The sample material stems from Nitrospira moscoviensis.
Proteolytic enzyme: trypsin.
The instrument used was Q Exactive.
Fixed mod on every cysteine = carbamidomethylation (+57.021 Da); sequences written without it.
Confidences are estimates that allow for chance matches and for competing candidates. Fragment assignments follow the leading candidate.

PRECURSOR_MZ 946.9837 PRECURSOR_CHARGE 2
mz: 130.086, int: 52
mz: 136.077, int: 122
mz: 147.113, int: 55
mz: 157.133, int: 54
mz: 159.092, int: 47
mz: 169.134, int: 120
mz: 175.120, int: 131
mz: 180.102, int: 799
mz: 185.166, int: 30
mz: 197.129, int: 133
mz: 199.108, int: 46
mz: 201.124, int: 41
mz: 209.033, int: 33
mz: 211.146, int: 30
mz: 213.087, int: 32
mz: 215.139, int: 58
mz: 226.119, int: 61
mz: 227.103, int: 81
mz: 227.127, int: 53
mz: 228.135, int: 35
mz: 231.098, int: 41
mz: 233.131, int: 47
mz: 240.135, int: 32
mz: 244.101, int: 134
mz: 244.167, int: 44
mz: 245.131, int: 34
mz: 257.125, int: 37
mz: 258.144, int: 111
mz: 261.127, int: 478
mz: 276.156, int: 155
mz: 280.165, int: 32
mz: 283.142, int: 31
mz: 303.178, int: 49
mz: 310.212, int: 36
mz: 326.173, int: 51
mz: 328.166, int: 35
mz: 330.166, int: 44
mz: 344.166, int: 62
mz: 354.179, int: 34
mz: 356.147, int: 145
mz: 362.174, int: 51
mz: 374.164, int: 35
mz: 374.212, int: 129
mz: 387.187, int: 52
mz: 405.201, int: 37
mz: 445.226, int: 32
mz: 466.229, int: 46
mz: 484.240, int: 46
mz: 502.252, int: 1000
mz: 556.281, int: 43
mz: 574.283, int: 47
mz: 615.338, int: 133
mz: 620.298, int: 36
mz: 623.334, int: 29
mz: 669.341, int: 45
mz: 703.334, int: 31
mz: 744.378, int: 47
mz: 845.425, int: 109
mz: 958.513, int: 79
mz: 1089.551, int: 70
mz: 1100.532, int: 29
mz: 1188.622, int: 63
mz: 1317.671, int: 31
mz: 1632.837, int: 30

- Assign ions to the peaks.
  502.252 is y4 | 261.127 is b2 | 276.156 is y2 | 356.147 is int PEE | 615.338 is y5 | 197.129 is b2-CH4SO | 374.212 is b3 | 258.144 is y2-H2O | 845.425 is y7 | 227.103 is int PE | 958.513 is y8 | 1089.551 is y9 | 1188.622 is y10 | 344.166 is int M(+15.99)LT-H2O | 215.139 is int LT | 147.113 is y1 | 387.187 is y3-H2O | 130.086 is y1-NH3 | 362.174 is int M(+15.99)LT | 744.378 is y6 | 233.131 is a2 | 484.240 is y4-H2O | 199.108 is int PE-CO | 330.166 is int TEV | 231.098 is int TE | 405.201 is y3 | 310.212 is b3-CH4SO | 245.131 is int MI | 213.087 is int TE-H2O | 1317.671 is y11 | 211.146 is int IP | 1632.837 is y14

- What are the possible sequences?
  LM(+15.99)LTTEVMITEIPEEK
Posterior probability: 0.99
Alternatives: none in contention